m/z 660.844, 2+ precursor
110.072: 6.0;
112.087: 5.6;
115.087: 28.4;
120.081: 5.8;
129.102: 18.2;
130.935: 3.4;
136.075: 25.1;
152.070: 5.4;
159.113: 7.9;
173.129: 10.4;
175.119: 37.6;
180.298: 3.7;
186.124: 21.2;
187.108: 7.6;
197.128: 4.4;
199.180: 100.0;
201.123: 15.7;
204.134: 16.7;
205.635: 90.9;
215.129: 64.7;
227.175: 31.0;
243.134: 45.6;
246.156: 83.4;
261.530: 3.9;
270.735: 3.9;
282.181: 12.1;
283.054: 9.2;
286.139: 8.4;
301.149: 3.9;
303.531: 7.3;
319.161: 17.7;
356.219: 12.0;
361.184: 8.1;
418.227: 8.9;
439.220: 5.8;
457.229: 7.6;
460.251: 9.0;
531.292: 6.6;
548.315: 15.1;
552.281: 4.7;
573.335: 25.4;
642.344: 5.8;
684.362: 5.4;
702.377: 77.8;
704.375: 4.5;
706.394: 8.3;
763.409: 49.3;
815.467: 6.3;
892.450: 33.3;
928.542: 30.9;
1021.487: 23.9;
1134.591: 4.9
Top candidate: VSLEEGGTPLYR [almost certain, 99%]
Calculated monoisotopic mass: 1319.6721 Da | Matched intensity: 22% | Cleavages seen: 7 of 11 | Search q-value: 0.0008 | Protein match: Threonine synthase (PF1055, Q8U1Z8) | Organism: Pyrococcus furiosus | Observed mass: 1319.673 Da | Residues whose order the peaks leave open: V1-S2, G7-T8, P9-Y11
Fragment matches:
- y7, 763.409
- y1, 175.119
- y8, 892.450
- imm. Y, 136.075
- y9, 1021.487
- y4, 548.315
- b3-H2O, 282.181
- y6, 706.394
- a2, 159.113
- b2, 187.108
- y4-NH3, 531.292
- imm. R-NH3, 112.087
- y10, 1134.591

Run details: The sample is from Pyrococcus furiosus. Recorded for this sample: material: His-tag affinity eluate from cell lysate; genotype: His-tagged rpoD (RNA polymerase subunit D); treatment: pulldown bait: His-tagged RNA polymerase; time: 12 hours growth; medium: half-strength SME with yeast extract, peptone, pyruvate; setting: 95 °C, anaerobic. The protease here was trypsin. Which instrument? Q Exactive HF.